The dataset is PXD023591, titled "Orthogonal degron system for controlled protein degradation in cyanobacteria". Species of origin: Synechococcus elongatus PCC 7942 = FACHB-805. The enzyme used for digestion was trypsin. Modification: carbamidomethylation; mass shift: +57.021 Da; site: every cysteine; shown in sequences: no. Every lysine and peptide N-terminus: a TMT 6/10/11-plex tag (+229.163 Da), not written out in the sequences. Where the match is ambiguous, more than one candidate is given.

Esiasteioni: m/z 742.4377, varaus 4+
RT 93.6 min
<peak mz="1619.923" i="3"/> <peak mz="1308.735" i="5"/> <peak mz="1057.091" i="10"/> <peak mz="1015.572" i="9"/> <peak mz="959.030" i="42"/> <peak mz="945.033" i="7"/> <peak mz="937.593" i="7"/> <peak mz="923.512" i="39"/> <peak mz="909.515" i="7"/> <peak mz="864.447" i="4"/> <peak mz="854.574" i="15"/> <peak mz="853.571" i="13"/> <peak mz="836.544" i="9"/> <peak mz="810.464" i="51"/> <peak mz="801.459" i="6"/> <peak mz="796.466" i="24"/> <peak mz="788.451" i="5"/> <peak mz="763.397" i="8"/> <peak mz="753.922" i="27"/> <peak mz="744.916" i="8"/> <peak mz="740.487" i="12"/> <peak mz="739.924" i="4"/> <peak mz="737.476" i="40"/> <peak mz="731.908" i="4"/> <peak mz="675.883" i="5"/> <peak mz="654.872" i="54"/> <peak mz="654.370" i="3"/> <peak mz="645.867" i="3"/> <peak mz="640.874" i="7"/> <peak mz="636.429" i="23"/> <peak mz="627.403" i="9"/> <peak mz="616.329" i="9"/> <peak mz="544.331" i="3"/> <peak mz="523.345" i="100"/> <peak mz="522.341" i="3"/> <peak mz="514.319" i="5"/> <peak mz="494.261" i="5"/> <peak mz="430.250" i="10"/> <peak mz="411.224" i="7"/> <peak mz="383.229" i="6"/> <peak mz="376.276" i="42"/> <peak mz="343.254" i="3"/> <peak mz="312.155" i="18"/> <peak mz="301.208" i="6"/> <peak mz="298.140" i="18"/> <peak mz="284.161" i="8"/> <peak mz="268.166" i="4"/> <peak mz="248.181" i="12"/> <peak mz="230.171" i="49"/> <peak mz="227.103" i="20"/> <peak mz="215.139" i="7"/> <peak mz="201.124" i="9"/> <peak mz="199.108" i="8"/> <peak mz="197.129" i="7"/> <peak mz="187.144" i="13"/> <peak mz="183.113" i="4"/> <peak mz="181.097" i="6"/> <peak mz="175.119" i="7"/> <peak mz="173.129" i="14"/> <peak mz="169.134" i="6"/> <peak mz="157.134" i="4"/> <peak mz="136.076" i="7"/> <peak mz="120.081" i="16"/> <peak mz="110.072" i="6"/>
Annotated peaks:
y1 +K	376.276
y2 +F	523.345
y3 +I	636.429
y4 +T	737.476
y5 +V	836.544
y6 +T	937.593
b1 +A	301.208
b2 +E	430.250
b3 +W	616.329
b4 +F	763.397
b5 +T	864.447
b7 +SK	1308.735
b7++	654.872
b9++ +PT	753.922
b10 +L	1619.923
b10++	810.464
b12++ +PE	923.512
b13++ +A	959.030
b14++ +I	1015.572
b7-H2O++	645.867
b9-H2O++	744.916
b10-H2O++	801.459
b15-H2O++	1057.091
internal-TV-CO	173.129
internal-PT-H2O	181.097
internal-TV-H2O	183.113
internal-TL-CO	187.144
internal-TL-H2O	197.129
internal-PT	199.108
internal-TV	201.124
internal-TL	215.139
internal-PE	227.103
internal-PEA	298.140
internal-LPEA	411.224
immonium F	120.081
intact tag	230.171
Best hit: AEWFTSKPTLPEAITVTIFK, probability 99%
Modified residues: only the fixed ones
Theoretical neutral mass: 2965.7137 Da
Cleavages seen: 16 of 19
Species: Synechococcus elongatus
Observed mass: 2965.722 Da
Order not fixed by the main ion series: S6-K7, P8-T9, P11-E12